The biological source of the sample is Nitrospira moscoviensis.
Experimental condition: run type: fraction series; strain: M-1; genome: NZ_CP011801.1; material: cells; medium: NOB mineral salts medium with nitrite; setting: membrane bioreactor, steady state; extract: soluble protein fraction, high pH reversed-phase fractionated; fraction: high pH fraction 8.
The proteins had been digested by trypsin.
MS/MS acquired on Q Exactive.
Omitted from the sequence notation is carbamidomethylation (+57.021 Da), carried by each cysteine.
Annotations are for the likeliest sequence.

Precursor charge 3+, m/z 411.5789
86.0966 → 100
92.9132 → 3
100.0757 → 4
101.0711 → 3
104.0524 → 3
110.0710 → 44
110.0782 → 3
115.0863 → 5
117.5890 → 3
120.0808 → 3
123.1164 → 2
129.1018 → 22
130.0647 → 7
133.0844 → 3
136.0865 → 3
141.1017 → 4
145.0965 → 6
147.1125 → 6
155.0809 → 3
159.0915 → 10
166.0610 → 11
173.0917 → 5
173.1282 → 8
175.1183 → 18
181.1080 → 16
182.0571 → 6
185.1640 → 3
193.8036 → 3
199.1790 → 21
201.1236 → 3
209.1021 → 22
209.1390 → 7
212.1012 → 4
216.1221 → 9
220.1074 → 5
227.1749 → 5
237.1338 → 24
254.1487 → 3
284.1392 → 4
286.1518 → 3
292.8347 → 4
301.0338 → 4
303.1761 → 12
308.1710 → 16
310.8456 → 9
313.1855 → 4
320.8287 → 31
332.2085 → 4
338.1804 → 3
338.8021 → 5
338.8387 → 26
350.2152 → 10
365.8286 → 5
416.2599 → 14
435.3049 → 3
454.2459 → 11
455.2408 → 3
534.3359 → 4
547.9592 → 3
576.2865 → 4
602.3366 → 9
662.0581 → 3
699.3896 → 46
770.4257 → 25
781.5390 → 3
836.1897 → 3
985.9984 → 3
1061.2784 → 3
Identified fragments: {"imm. L/I": 86.0966, "imm. Q": 101.0711, "imm. H": 110.0710, "imm. W": 159.0915, "y1": 175.1183, "internal-HA-CO": 181.1080, "a2": 199.1790, "internal-HA": 209.1021, "internal-VH-CO": 209.1390, "b2": 227.1749, "internal-VH": 237.1338, "internal-PW": 284.1392, "y2-NH3": 286.1518, "y2": 303.1761, "internal-VHA": 308.1710, "internal-LVH": 350.2152, "y3": 416.2599, "y7^2+": 454.2459, "b5": 534.3359, "y4": 602.3366, "y5": 699.3896, "y6": 770.4257}
Sequence: LLVHAPWLQR 99%
Chemical formula: C59H93N17O12
Theoretical neutral mass: 1231.7190 Da
Share of listed intensity explained: 62%
Bonds covered: 8 of 9
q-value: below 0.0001
Protein match: Probable replication restart protein PriA (priA, A0A0K2G6Q3)
Protein positions: 178-187
Taxon: Nitrospira moscoviensis
Measured neutral mass: 1231.715 Da
Order not fixed by the main ion series: none